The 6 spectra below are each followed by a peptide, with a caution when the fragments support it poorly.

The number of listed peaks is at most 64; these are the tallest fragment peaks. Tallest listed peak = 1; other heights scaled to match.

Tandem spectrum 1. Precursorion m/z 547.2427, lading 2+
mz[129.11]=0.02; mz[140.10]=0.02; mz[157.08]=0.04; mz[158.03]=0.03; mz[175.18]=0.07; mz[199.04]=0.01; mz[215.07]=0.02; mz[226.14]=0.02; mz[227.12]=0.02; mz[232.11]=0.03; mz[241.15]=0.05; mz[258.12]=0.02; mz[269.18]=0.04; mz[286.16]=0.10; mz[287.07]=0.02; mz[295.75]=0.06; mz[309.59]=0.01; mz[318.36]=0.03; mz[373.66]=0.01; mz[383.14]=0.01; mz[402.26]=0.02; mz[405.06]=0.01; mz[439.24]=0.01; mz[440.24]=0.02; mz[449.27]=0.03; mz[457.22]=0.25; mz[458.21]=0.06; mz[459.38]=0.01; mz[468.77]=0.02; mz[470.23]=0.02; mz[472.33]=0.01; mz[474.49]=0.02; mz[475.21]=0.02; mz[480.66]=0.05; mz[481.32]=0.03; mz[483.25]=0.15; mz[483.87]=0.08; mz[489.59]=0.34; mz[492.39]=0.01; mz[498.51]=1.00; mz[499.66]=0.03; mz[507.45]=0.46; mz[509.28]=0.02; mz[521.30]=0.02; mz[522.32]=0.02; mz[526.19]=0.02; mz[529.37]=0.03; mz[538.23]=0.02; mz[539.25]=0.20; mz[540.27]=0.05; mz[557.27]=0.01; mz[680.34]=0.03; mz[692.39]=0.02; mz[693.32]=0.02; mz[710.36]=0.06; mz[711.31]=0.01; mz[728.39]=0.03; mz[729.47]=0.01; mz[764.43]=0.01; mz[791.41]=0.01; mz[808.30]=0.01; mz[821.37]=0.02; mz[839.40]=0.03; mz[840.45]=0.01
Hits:
- REPSS[Phospho]PQGR (near certain, 98%)
Formula: C40H69N16O18P | Precursor error: -0.4 ppm | Intensity explained: 50% | Protein: MAP kinase-activating death domain protein (Madd, Q80U28) | Neutral mass: 1092.471 Da | Stretches of unproven order: R1-E2, P3-S5, P6-Q7
Fragment annotation:
mz[129.11]=0.02 (none); mz[140.10]=0.02 (none); mz[157.08]=0.04 (y1-H2O); mz[158.03]=0.03 (none); mz[175.18]=0.07 (y1); mz[199.04]=0.01 (none); mz[215.07]=0.02 (none); mz[226.14]=0.02 (none); mz[227.12]=0.02 (none); mz[232.11]=0.03 (y2); mz[241.15]=0.05 (none); mz[258.12]=0.02 (none); mz[269.18]=0.04 (b2-NH3); mz[286.16]=0.10 (b2); mz[287.07]=0.02 (none); mz[295.75]=0.06 (none); mz[309.59]=0.01 (none); mz[318.36]=0.03 (none); mz[373.66]=0.01 (none); mz[383.14]=0.01 (none); mz[402.26]=0.02 (none); mz[405.06]=0.01 (none); mz[439.24]=0.01 (none); mz[440.24]=0.02 (y4-NH3); mz[449.27]=0.03 (none); mz[457.22]=0.25 (y4); mz[458.21]=0.06 (y4 isotope); mz[459.38]=0.01 (none); mz[468.77]=0.02 (none); mz[470.23]=0.02 (none); mz[472.33]=0.01 (none); mz[474.49]=0.02 (none); mz[475.21]=0.02 (none); mz[480.66]=0.05 (none); mz[481.32]=0.03 (none); mz[483.25]=0.15 (none); mz[483.87]=0.08 (none); mz[489.59]=0.34 (none); mz[492.39]=0.01 (none); mz[498.51]=1.00 (precursor-H3PO4 2+); mz[499.66]=0.03 (none); mz[507.45]=0.46 (none); mz[509.28]=0.02 (none); mz[521.30]=0.02 (none); mz[522.32]=0.02 (none); mz[526.19]=0.02 (none); mz[529.37]=0.03 (none); mz[538.23]=0.02 (none); mz[539.25]=0.20 (b5-H3PO4); mz[540.27]=0.05 (b5-H3PO4 isotope); mz[557.27]=0.01 (none); mz[680.34]=0.03 (none); mz[692.39]=0.02 (none); mz[693.32]=0.02 (none); mz[710.36]=0.06 (y7-H3PO4); mz[711.31]=0.01 (none); mz[728.39]=0.03 (none); mz[729.47]=0.01 (none); mz[764.43]=0.01 (none); mz[791.41]=0.01 (none); mz[808.30]=0.01 (none); mz[821.37]=0.02 (b8-H3PO4); mz[839.40]=0.03 (y8-H3PO4); mz[840.45]=0.01 (y8-H3PO4 isotope)

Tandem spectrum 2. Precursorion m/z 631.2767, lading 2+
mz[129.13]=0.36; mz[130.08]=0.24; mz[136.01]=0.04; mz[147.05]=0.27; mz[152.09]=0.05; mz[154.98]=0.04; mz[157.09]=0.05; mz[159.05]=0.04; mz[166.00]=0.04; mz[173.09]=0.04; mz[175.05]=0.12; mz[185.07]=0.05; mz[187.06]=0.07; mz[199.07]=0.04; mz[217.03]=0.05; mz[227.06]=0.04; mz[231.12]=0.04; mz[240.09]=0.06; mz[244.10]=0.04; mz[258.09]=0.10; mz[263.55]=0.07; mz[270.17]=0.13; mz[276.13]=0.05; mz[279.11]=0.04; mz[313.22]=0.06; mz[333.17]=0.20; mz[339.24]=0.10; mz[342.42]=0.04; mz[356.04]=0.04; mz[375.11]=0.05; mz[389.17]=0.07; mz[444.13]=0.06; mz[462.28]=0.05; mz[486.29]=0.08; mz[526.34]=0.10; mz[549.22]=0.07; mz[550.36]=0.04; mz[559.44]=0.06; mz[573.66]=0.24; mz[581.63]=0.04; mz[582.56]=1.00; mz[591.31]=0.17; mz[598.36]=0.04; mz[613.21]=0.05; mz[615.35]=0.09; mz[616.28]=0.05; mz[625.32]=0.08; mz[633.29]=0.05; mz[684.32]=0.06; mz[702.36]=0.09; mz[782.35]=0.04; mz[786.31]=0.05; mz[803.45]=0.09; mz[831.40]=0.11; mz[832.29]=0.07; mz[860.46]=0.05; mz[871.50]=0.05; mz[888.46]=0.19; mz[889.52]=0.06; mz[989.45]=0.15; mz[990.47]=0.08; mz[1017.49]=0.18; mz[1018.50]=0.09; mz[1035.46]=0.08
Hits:
- RLSFES[Phospho]EGEK (likely, 75%)
- RLS[Phospho]FESEGEK (long shot, 20%)
Localization is not certain.
Protein: Voltage-gated inwardly rectifying potassium channel KCNH7 (Kcnh7, Q9ER47) | Neutral mass: 1260.539 Da
Fragment annotation for the leading candidate:
mz[129.13]=0.36 (a1); mz[130.08]=0.24 (none); mz[136.01]=0.04 (none); mz[147.05]=0.27 (y1); mz[152.09]=0.05 (none); mz[154.98]=0.04 (none); mz[157.09]=0.05 (none); mz[159.05]=0.04 (none); mz[166.00]=0.04 (none); mz[173.09]=0.04 (none); mz[175.05]=0.12 (none); mz[185.07]=0.05 (none); mz[187.06]=0.07 (none); mz[199.07]=0.04 (none); mz[217.03]=0.05 (none); mz[227.06]=0.04 (none); mz[231.12]=0.04 (none); mz[240.09]=0.06 (none); mz[244.10]=0.04 (none); mz[258.09]=0.10 (y2-H2O); mz[263.55]=0.07 (none); mz[270.17]=0.13 (b2); mz[276.13]=0.05 (y2); mz[279.11]=0.04 (none); mz[313.22]=0.06 (none); mz[333.17]=0.20 (y3); mz[339.24]=0.10 (b3-H2O); mz[342.42]=0.04 (none); mz[356.04]=0.04 (none); mz[375.11]=0.05 (none); mz[389.17]=0.07 (none); mz[444.13]=0.06 (none); mz[462.28]=0.05 (y4); mz[486.29]=0.08 (b4-H2O); mz[526.34]=0.10 (none); mz[549.22]=0.07 (none); mz[550.36]=0.04 (none); mz[559.44]=0.06 (none); mz[573.66]=0.24 (none); mz[581.63]=0.04 (none); mz[582.56]=1.00 (precursor-H3PO4 2+); mz[591.31]=0.17 (none); mz[598.36]=0.04 (none); mz[613.21]=0.05 (none); mz[615.35]=0.09 (b5-H2O); mz[616.28]=0.05 (none); mz[625.32]=0.08 (none); mz[633.29]=0.05 (b5); mz[684.32]=0.06 (none); mz[702.36]=0.09 (b6-H3PO4); mz[782.35]=0.04 (b6-H2O); mz[786.31]=0.05 (none); mz[803.45]=0.09 (none); mz[831.40]=0.11 (b7-H3PO4); mz[832.29]=0.07 (b7-H3PO4 isotope); mz[860.46]=0.05 (none); mz[871.50]=0.05 (none); mz[888.46]=0.19 (b8-H3PO4); mz[889.52]=0.06 (b8-H3PO4 isotope); mz[989.45]=0.15 (none); mz[990.47]=0.08 (none); mz[1017.49]=0.18 (b9-H3PO4); mz[1018.50]=0.09 (b9-H3PO4 isotope); mz[1035.46]=0.08 (none)

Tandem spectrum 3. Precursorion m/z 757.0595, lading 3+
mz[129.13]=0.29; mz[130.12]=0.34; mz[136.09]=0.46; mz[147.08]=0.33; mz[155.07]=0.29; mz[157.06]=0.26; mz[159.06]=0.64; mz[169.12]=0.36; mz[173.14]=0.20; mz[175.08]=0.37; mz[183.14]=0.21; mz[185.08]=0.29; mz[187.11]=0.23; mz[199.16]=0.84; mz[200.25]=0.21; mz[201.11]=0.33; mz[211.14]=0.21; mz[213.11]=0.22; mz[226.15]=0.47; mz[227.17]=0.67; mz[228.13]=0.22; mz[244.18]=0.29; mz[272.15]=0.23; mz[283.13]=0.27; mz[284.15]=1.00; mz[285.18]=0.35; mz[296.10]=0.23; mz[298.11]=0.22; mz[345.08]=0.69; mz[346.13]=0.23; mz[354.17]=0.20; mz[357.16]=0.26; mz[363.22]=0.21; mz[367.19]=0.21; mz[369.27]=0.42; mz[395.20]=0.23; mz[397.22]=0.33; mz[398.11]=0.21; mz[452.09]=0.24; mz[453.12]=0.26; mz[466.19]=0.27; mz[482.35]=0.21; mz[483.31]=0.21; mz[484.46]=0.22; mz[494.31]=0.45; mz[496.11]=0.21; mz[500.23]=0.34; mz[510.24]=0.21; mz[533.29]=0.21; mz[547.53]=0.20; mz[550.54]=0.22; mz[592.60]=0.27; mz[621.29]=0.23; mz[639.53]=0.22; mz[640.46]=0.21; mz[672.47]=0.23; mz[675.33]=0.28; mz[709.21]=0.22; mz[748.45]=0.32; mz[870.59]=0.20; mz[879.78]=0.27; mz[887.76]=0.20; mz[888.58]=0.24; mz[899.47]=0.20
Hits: not identified
Neutral mass: 2268.157 Da

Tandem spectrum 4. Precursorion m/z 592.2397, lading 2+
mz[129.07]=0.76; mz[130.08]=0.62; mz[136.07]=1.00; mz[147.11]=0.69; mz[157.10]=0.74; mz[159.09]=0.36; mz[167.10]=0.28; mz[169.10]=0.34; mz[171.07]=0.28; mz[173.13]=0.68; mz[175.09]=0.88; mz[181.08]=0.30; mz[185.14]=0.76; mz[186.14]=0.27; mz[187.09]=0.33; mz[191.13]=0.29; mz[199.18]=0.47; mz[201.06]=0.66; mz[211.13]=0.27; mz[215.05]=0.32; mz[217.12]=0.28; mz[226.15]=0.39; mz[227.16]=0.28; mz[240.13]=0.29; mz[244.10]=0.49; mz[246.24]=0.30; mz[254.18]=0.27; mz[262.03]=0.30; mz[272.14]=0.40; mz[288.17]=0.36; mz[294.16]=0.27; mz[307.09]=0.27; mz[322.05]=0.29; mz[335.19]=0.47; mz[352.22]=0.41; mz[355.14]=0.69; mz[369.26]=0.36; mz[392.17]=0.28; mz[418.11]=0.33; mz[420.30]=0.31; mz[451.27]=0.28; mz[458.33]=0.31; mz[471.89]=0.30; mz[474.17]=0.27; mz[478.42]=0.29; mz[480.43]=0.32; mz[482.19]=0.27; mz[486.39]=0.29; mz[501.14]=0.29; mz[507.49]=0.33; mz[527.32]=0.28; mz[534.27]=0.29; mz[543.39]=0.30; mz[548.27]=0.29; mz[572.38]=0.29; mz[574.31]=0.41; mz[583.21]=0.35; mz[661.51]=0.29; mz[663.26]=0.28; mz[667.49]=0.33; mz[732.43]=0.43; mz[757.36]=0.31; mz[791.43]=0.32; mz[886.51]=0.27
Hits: no confident match
Neutral mass: 1182.465 Da

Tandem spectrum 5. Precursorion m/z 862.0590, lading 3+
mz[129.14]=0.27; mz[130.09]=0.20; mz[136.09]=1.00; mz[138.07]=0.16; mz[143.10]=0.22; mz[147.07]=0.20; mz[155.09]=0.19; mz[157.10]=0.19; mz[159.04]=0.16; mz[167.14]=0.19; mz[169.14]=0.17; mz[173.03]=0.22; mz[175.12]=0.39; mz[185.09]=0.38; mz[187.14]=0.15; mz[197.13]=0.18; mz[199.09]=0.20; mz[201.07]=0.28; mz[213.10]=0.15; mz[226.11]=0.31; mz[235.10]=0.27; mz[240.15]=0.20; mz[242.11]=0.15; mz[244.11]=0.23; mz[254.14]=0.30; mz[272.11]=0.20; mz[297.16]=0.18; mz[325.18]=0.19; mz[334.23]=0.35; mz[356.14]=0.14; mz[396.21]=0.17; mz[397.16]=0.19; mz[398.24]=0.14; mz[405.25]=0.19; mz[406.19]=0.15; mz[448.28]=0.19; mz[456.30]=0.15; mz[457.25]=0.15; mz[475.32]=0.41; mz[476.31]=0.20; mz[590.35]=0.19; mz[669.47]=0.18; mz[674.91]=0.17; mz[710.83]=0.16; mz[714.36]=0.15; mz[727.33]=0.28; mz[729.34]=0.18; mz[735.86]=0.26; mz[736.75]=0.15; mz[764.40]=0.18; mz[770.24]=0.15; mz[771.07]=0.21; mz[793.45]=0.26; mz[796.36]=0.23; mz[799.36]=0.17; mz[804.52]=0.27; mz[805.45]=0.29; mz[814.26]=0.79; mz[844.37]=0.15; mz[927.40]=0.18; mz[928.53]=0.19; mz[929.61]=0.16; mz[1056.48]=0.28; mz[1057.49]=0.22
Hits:
- GLYAAATVISS[Phospho]PSTEELSHDQGDR (very likely, 85%)
- GLYAAAT[Phospho]VISSPSTEELSHDQGDR (long shot, 5%)
- GLYAAATVIS[Phospho]SPSTEELSHDQGDR (long shot, 5%)
Localization is not certain.
Formula: C105H167N30O44P | Precursor error: +2.4 ppm | Intensity explained: 38% | Protein: Rap guanine nucleotide exchange factor 2 (Rapgef2, Q8CHG7) | Neutral mass: 2583.155 Da | Stretches of unproven order: G1-Y3, A5-S11, P12-E15, Q21-D23
Fragment annotation for the leading candidate:
mz[129.14]=0.27 (none); mz[130.09]=0.20 (none); mz[136.09]=1.00 (immonium Y); mz[138.07]=0.16 (none); mz[143.10]=0.22 (a2); mz[147.07]=0.20 (none); mz[155.09]=0.19 (none); mz[157.10]=0.19 (y1-H2O); mz[159.04]=0.16 (none); mz[167.14]=0.19 (none); mz[169.14]=0.17 (none); mz[173.03]=0.22 (none); mz[175.12]=0.39 (y1); mz[185.09]=0.38 (none); mz[187.14]=0.15 (none); mz[197.13]=0.18 (none); mz[199.09]=0.20 (none); mz[201.07]=0.28 (none); mz[213.10]=0.15 (none); mz[226.11]=0.31 (none); mz[235.10]=0.27 (none); mz[240.15]=0.20 (none); mz[242.11]=0.15 (none); mz[244.11]=0.23 (none); mz[254.14]=0.30 (none); mz[272.11]=0.20 (y2-H2O); mz[297.16]=0.18 (none); mz[325.18]=0.19 (none); mz[334.23]=0.35 (b3); mz[356.14]=0.14 (none); mz[396.21]=0.17 (none); mz[397.16]=0.19 (none); mz[398.24]=0.14 (none); mz[405.25]=0.19 (b4); mz[406.19]=0.15 (none); mz[448.28]=0.19 (a5); mz[456.30]=0.15 (none); mz[457.25]=0.15 (none); mz[475.32]=0.41 (y4); mz[476.31]=0.20 (none); mz[590.35]=0.19 (y5); mz[669.47]=0.18 (none); mz[674.91]=0.17 (none); mz[710.83]=0.16 (none); mz[714.36]=0.15 (none); mz[727.33]=0.28 (y6); mz[729.34]=0.18 (none); mz[735.86]=0.26 (y13 2+); mz[736.75]=0.15 (none); mz[764.40]=0.18 (none); mz[770.24]=0.15 (none); mz[771.07]=0.21 (none); mz[793.45]=0.26 (none); mz[796.36]=0.23 (y7-H2O); mz[799.36]=0.17 (none); mz[804.52]=0.27 (none); mz[805.45]=0.29 (none); mz[814.26]=0.79 (y7); mz[844.37]=0.15 (none); mz[927.40]=0.18 (y8); mz[928.53]=0.19 (none); mz[929.61]=0.16 (none); mz[1056.48]=0.28 (y9); mz[1057.49]=0.22 (y9 isotope)

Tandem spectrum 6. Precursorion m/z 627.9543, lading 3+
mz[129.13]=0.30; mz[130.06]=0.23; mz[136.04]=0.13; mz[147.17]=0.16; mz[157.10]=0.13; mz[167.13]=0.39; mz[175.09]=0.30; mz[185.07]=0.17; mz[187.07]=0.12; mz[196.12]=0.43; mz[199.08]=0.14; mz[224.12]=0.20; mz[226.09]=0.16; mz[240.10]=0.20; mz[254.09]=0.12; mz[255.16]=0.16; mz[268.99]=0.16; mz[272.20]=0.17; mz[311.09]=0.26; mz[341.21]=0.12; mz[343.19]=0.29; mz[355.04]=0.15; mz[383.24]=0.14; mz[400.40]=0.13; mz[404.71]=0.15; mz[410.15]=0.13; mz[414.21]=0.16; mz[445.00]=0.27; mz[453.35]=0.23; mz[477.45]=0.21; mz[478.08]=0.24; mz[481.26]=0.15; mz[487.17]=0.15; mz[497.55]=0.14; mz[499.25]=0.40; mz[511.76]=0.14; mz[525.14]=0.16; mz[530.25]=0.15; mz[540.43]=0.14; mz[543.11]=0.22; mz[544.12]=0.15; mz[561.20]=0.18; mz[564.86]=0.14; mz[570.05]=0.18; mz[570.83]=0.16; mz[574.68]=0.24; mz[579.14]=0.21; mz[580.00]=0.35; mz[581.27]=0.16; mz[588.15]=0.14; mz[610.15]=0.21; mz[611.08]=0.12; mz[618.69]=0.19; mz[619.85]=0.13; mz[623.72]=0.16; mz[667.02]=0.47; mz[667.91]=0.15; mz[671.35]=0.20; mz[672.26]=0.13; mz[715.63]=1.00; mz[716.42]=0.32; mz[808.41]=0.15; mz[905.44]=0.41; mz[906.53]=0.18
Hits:
- TS[Phospho]PSPPTQTPHQEAAPR (likely, 65%)
- TSPS[Phospho]PPTQTPHQEAAPR (long shot, 25%)
- T[Phospho]SPSPPTQTPHQEAAPR (long shot, 5%)
Localization is not certain.
Protein: Anion exchange protein 2 (Slc4a2, P13808) | Neutral mass: 1880.841 Da
Fragment annotation for the leading candidate:
mz[129.13]=0.30 (none); mz[130.06]=0.23 (none); mz[136.04]=0.13 (none); mz[147.17]=0.16 (none); mz[157.10]=0.13 (y1-H2O); mz[167.13]=0.39 (none); mz[175.09]=0.30 (y1); mz[185.07]=0.17 (none); mz[187.07]=0.12 (none); mz[196.12]=0.43 (none); mz[199.08]=0.14 (none); mz[224.12]=0.20 (none); mz[226.09]=0.16 (none); mz[240.10]=0.20 (none); mz[254.09]=0.12 (none); mz[255.16]=0.16 (y2-NH3); mz[268.99]=0.16 (b2); mz[272.20]=0.17 (y2); mz[311.09]=0.26 (none); mz[341.21]=0.12 (none); mz[343.19]=0.29 (y3); mz[355.04]=0.15 (none); mz[383.24]=0.14 (none); mz[400.40]=0.13 (none); mz[404.71]=0.15 (none); mz[410.15]=0.13 (none); mz[414.21]=0.16 (y4); mz[445.00]=0.27 (none); mz[453.35]=0.23 (y8 2+); mz[477.45]=0.21 (none); mz[478.08]=0.24 (none); mz[481.26]=0.15 (none); mz[487.17]=0.15 (none); mz[497.55]=0.14 (none); mz[499.25]=0.40 (none); mz[511.76]=0.14 (none); mz[525.14]=0.16 (none); mz[530.25]=0.15 (none); mz[540.43]=0.14 (none); mz[543.11]=0.22 (none); mz[544.12]=0.15 (none); mz[561.20]=0.18 (none); mz[564.86]=0.14 (none); mz[570.05]=0.18 (none); mz[570.83]=0.16 (none); mz[574.68]=0.24 (none); mz[579.14]=0.21 (none); mz[580.00]=0.35 (none); mz[581.27]=0.16 (none); mz[588.15]=0.14 (none); mz[610.15]=0.21 (none); mz[611.08]=0.12 (none); mz[618.69]=0.19 (none); mz[619.85]=0.13 (none); mz[623.72]=0.16 (none); mz[667.02]=0.47 (y12 2+); mz[667.91]=0.15 (none); mz[671.35]=0.20 (y6); mz[672.26]=0.13 (none); mz[715.63]=1.00 (y13 2+); mz[716.42]=0.32 (none); mz[808.41]=0.15 (y7); mz[905.44]=0.41 (y8); mz[906.53]=0.18 (y8 isotope)

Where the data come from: The origin of the sample is Mus musculus. Data were collected on Orbitrap Fusion Lumos. Fragment masses are of low resolution, good to about 0.5 m/z.